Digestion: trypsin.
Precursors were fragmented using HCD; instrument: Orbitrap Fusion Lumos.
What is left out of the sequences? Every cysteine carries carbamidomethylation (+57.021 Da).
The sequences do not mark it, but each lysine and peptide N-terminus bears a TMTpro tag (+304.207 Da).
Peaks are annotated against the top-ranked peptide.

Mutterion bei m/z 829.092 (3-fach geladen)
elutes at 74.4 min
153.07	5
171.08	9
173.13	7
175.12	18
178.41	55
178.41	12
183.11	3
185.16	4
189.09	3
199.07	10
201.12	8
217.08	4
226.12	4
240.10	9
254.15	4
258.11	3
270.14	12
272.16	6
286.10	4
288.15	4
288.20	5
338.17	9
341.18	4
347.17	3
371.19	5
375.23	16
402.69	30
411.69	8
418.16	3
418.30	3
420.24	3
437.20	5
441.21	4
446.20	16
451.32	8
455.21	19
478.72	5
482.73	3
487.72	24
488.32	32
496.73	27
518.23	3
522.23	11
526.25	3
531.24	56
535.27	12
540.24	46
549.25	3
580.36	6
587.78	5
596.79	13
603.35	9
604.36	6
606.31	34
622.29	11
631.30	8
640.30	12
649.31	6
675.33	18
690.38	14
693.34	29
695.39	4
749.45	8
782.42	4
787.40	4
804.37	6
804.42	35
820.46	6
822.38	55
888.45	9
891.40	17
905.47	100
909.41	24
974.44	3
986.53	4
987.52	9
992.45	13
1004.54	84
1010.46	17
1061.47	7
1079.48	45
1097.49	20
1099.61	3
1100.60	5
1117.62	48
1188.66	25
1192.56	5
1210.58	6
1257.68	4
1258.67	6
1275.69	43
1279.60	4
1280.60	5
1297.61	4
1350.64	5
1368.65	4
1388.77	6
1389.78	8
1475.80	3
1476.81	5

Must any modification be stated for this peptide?
No, there is none to report.

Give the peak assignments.
175.12 is y1; 288.20 is y2; 375.23 is y3; 488.32 is y4; 603.35 is y5; 690.38 is y6; 804.42 is y7; 905.47 is y8; 1004.54 is y9; 1117.62 is y10; 1188.66 is y11; 1275.69 is y12; 1388.77 is y13; 1475.80 is y14; 420.24 is b1; 535.27 is b2; 606.31 is b3; 693.34 is b4; 822.38 is b5; 909.41 is b6; 1010.46 is b7; 1097.49 is b8; 1210.58 is b9; 1297.61 is b10; 1368.65 is b11; 787.40 is y7-NH3; 888.45 is y8-NH3; 986.53 is y9-H2O; 987.52 is y9-NH3; 1099.61 is y10-H2O; 1100.60 is y10-NH3; 1257.68 is y12-H2O; 1258.67 is y12-NH3; 675.33 is b4-H2O; 804.37 is b5-H2O; 891.40 is b6-H2O; 992.45 is b7-H2O; 1079.48 is b8-H2O; 1192.56 is b9-H2O; 1279.60 is b10-H2O; 1350.64 is b11-H2O; 171.08 is ST-H2O internal; 173.13 is SL-CO internal; 183.11 is SL-H2O internal; 189.09 is ST internal; 199.07 is SE-H2O internal; 201.12 is SL internal; 217.08 is SE internal; 254.15 is LSA-H2O internal; 270.14 is SLS-H2O internal; 272.16 is LSA internal; 288.15 is SLS internal; 418.16 is TNSD internal; 1280.60 is b10-H2O M+1; 1389.78 is y13 M+1; 1476.81 is y14 M+1

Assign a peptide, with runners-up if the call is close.
DDASESTSLSALVTNSDLSLR [0.99]

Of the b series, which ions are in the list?
b1, b2, b3, b4, b5, b6, b7, b8, b9, b10 and b11.

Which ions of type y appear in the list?
y1, y2, y3, y4, y5, y6, y7, y8, y9, y10, y11, y12, y13 and y14.

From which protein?
FGFR1 oncogene partner 2 (FGFR1OP2, Q9NVK5), residues 231 to 251.

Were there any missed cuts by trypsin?
Missed sites: 0.